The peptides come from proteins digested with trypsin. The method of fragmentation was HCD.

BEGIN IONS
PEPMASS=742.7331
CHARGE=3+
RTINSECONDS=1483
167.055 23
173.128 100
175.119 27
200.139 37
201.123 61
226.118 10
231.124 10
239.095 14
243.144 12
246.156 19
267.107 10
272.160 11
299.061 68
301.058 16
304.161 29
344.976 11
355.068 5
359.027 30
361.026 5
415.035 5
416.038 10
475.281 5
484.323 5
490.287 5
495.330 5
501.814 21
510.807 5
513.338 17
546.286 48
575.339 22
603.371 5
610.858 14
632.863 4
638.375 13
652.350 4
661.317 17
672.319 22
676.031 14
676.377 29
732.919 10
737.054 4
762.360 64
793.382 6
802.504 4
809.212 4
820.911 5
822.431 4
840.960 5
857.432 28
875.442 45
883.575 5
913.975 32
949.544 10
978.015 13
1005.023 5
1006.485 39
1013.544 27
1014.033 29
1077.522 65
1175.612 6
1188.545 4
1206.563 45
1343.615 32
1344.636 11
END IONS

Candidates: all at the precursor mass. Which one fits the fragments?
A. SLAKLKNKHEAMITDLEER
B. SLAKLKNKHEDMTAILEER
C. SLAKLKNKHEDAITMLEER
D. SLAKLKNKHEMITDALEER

Option A, SLAKLKNKHEAMITDLEER. b and y ions matched to peaks: 25 for A, 19 for B, 19 for C and 18 for D.

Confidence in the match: very strong
Fragment assignments: a2 (173.128), y1 (175.119), int(AK) (200.139), b2 (201.123), int(KN) (243.144), int(HE) (267.107), b3 (272.160), y2 (304.161), int(KLKN) (484.323), b5-H2O (495.330), b9-H2O++ (501.814), b5 (513.338), y4 (546.286), b10++ (575.339), b11++ (610.858), y16+++ (652.350), y5 (661.317), y11++ (672.319), y17+++ (676.031), b12++ (676.377), b13++ (732.919), p-NH3+++ (737.054), y6 (762.360), y13++ (793.382), b15++ (840.960), y14++ (857.432), y7 (875.442), b8 (883.575), y15++ (913.975), y16++ (978.015), y17-NH3++ (1005.023), y8 (1006.485), y17++ (1013.544), y9 (1077.522), y10-H2O (1188.545), y10 (1206.563), y11 (1343.615)